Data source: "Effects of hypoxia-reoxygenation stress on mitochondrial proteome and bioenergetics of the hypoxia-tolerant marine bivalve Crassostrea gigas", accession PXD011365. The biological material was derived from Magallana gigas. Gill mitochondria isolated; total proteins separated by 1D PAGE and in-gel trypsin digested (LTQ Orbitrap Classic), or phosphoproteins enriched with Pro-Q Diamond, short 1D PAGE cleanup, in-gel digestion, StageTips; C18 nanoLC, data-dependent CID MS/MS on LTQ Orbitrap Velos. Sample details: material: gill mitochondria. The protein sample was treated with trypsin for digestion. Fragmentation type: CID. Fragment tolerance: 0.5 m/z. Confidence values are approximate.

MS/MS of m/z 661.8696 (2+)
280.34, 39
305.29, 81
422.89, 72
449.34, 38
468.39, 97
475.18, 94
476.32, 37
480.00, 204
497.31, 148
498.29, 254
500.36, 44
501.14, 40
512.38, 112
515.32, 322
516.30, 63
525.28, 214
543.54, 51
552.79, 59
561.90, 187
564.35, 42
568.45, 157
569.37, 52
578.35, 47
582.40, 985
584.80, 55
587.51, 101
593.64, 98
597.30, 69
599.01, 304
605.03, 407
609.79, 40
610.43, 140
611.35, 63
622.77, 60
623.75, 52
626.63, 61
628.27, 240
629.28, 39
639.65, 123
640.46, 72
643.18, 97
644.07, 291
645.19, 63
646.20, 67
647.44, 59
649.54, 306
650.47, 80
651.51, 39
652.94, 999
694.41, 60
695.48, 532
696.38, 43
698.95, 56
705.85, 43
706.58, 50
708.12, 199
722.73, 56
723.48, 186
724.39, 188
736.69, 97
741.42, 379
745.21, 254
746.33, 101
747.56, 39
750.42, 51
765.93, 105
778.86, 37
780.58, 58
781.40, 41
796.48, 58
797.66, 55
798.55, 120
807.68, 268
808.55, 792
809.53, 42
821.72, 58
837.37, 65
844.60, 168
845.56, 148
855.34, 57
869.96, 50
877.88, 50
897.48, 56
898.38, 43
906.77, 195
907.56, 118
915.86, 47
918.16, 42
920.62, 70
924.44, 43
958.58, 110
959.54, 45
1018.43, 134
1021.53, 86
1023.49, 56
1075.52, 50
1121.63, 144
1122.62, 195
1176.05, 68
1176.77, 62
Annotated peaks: y3 at 305.29, y4 at 468.39, y5 at 525.28, y6 at 582.40, y7 at 695.48, y8 at 808.55, y10 at 1021.53, y11 at 1122.62, y11 2+ at 561.90, b5 at 515.32, b6 at 628.27, b7 at 741.42, b8 at 798.55, b10 at 1018.43, b11 at 1075.52, b12 at 1176.77, y6-H2O at 564.35, b5-H2O at 497.31, b5-NH3 at 498.29, b6-H2O at 610.43, b7-H2O at 723.48, b7-NH3 at 724.39, b8-H2O at 780.58, prec-H2O 2+ at 652.94, b5 M+1 at 516.30, b6 M+1 at 629.28, y7 M+1 at 696.38, y8 M+1 at 809.53
ID: SLTNVILGGYGTK
Est. probability: 99%
Mods: none
Molecular formula: C59H99N15O19
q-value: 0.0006
Neutral mass: 1321.725 Da
Order taken from the database: S1-L2, N4-V5